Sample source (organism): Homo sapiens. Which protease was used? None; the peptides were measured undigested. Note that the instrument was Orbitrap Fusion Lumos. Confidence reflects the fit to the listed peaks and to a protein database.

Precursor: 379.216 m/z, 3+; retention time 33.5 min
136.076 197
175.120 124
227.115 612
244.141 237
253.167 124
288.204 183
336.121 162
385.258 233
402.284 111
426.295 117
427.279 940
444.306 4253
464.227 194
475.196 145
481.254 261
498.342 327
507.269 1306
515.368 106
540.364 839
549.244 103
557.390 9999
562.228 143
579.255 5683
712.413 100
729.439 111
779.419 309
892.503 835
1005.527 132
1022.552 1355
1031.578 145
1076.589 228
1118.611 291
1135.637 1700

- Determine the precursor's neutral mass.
  1134.626 Da, i.e. (m/z − 1.00728) × 3.

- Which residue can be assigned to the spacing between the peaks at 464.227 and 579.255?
  Peak-to-peak difference 115.028; matches aspartate (D), residue mass 115.027.

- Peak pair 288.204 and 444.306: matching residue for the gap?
  Observed 156.102, residue mass 156.101, matched to arginine (R).

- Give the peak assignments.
  288.204 -> y_2+; 444.306 -> y_3+; 557.390 -> y_4+; 729.439 -> y_6+; 892.503 -> y_7+; 244.141 -> b_2+; 464.227 -> b_4+; 579.255 -> b_5+; 426.295 -> y_3-H2O+; 427.279 -> y_3-NH3+; 540.364 -> y_4-NH3+; 712.413 -> y_6-NH3+; 1031.578 -> y_8-NH3+; 227.115 -> b_2-NH3+; 562.228 -> b_5-NH3+; 1135.637 -> parent+; 336.121 -> int YGD; 136.076 -> imm. Y

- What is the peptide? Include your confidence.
  SRYGDIRRL
Conf.: 99%

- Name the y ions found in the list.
  y2, y3, y4, y6 and y7.